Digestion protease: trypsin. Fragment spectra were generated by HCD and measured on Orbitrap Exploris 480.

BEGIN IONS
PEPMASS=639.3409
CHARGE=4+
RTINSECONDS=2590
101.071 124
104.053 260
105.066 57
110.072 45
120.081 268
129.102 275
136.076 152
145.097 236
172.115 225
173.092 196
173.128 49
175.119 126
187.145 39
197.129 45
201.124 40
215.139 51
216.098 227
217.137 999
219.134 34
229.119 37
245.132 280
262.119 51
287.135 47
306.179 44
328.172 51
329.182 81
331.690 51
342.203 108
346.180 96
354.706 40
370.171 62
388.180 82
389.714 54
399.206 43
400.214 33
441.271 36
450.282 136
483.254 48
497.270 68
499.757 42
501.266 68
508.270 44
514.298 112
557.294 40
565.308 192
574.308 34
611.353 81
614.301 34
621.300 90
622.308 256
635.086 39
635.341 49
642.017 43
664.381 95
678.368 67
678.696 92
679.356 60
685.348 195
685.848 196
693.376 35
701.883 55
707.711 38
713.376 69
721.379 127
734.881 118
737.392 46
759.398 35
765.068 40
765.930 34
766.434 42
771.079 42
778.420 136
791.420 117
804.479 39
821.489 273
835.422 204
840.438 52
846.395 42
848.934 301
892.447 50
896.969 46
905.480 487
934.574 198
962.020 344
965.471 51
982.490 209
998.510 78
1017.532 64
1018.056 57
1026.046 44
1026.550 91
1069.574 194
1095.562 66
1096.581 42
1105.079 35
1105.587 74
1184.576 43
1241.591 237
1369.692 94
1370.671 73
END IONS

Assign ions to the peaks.
- y1 +R, 175.119
- y3 +FK, 450.282
- y4 +D, 565.308
- y5 +V, 664.381
- y6 +N, 778.420
- y6^2, 389.714
- y8 +GY, 998.510
- y8^2, 499.757
- y10 +GE, 1184.576
- y11 +G, 1241.591
- y11^2, 621.300
- y12 +K, 1369.692
- y12^2, 685.348
- y13^2 +V, 734.881
- y14^2 +L, 791.420
- y15^2 +D, 848.934
- y16^2 +L, 905.480
- y17^2 +I, 962.020
- y18^2 +Q, 1026.046
- y19^2 +S, 1069.574
- y19^3, 713.376
- y20^2 +A, 1105.079
- b2 +ML, 245.132
- b3 +T, 346.180
- y16-17^2, 896.969
- y18-17^2, 1017.532
- y20-17^2, 1096.581
- b3-18, 328.172
- b4-18, 399.206
- b6-18, 614.301
- a2, 217.137
- prec-17^4, 635.086
- int(TA-28), 145.097
- int(TA), 173.092
- int(LT-28), 187.145
- int(LT-18), 197.129
- int(LD-28), 201.124
- int(LT), 215.139
- int(SQ), 216.098
- int(LD), 229.119
- int(ASQ), 287.135
- int(SQI), 329.182
- int(ILD), 342.203
- int(TASQ), 388.180
- int(LDLV), 441.271
- imm. Q, 101.071
- imm. M, 104.053
- imm. F, 120.081
- imm. Y, 136.076
- prec-17^4 iso1, 635.341
- y12^2 iso1, 685.848
- y18^2 iso1, 1026.550
- y20^2 iso1, 1105.587

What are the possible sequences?
#1 MLTASQILDLVKGGEGYNVDFKR, probability 0.99